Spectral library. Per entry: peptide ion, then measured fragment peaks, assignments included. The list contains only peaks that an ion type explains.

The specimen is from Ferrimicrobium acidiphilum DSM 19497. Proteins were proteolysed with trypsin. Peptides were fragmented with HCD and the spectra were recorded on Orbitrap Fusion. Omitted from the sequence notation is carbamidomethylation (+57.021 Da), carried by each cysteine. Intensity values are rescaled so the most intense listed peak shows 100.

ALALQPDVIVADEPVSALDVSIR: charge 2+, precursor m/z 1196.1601
1895.015:100.00% "y18"
1584.872:25.57% "y15 iso1"
1583.856:21.71% "y15"
1470.784:53.43% "y14"
1371.702:39.22% "y13"
1300.678:23.09% "y12"
1185.657:26.45% "y11"
1056.608:41.75% "y10"
1003.527:12.90% "y19-NH3++"
948.000:10.95% "y18++"
497.310:16.12% "b5"
474.306:11.18% "y4"
369.248:18.63% "b4"
256.165:43.08% "b3"
185.129:12.90% "b2"
Match confidence: 99%

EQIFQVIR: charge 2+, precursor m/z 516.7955
886.515:3.63% "y7-NH3"
775.484:69.53% "y6"
758.458:1.47% "y6-NH3"
727.380:3.13% "b6-H2O"
662.400:100.00% "y5"
645.373:5.52% "y5-NH3"
628.313:2.86% "b5-H2O"
508.283:1.33% "parent-NH3++"
500.252:7.45% "b4-H2O"
498.306:5.22% "y4-NH3"
497.322:2.01% "y4-H2O"
488.287:1.03% "internal IFQV"
389.219:3.15% "internal QIF"
388.243:2.16% "y6++"
387.272:30.30% "y3"
379.732:1.28% "y6-NH3++"
375.204:1.79% "internal FQV"
371.194:4.01% "b3"
353.183:28.93% "b3-H2O"
331.704:7.58% "y5++"
323.190:2.88% "y5-NH3++"
288.204:19.38% "y2"
276.135:6.01% "internal FQ"
271.177:1.24% "y2-NH3"
261.160:3.06% "internal IF"
258.109:28.22% "b2"
241.082:5.48% "b2-NH3"
240.098:40.89% "b2-H2O"
233.165:4.22% "internal IF-CO"
230.114:1.64% "a2"
175.119:15.72% "y1"
120.081:8.06% "imm. F"
102.055:5.35% "a1"
Match confidence: 99%

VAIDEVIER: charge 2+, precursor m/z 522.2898
944.506:39.84% "y8"
873.468:78.81% "y7"
855.452:1.05% "y7-H2O"
760.385:100.00% "y6"
743.364:2.02% "y6-NH3"
742.373:2.78% "y6-H2O"
645.358:36.67% "y5"
627.348:4.09% "y5-H2O"
528.267:1.96% "b5"
516.315:17.04% "y4"
457.230:2.18% "internal IDEV"
437.239:2.30% "y7++"
429.196:1.37% "internal AIDE"
417.246:14.15% "y3"
400.221:2.13% "y3-NH3"
399.224:2.01% "b4"
358.161:3.23% "internal IDE"
344.146:2.38% "internal DEV"
304.163:4.08% "y2"
300.157:2.25% "internal AID"
287.136:1.26% "y2-NH3"
284.197:2.20% "b3"
245.078:2.26% "internal DE"
229.119:7.03% "internal ID"
201.124:3.28% "internal ID-CO"
185.128:2.04% "internal AI"
175.119:8.12% "y1"
171.113:32.40% "b2"
157.134:6.57% "internal AI-CO"
143.118:28.44% "a2"
Match confidence: 99%